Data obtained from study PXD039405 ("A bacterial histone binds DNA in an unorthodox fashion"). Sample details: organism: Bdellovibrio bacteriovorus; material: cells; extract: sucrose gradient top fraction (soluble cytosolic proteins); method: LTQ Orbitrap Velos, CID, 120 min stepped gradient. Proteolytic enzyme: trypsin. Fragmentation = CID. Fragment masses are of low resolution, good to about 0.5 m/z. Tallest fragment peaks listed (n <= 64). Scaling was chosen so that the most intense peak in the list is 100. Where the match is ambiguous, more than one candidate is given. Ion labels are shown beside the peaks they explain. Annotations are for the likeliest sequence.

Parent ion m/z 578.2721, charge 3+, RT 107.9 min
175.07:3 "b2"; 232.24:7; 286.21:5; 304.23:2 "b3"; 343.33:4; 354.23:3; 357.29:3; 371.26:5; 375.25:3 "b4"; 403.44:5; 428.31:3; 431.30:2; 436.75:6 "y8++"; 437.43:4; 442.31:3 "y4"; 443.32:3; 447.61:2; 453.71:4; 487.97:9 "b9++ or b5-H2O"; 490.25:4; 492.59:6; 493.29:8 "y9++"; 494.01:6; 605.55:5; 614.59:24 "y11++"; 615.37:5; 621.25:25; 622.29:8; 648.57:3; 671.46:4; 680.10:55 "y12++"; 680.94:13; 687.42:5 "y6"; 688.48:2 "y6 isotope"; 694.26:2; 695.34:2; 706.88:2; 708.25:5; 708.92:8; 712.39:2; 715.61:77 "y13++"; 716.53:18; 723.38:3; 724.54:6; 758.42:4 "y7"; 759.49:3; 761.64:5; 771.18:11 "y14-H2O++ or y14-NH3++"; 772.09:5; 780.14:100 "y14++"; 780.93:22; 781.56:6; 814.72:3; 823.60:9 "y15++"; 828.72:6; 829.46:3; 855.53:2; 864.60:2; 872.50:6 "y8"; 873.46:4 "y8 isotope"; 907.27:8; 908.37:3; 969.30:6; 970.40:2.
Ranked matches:
1. SSEAMELLNAMNTGHK	99%
Mods: none
Precursor error: +1.4 ppm
Explained intensity: 56%
Cleavages seen: 10 of 15
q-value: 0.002
Species: Bdellovibrio bacteriovorus
Residues whose order the peaks leave open: E6-L7, M11-N12, T13-K16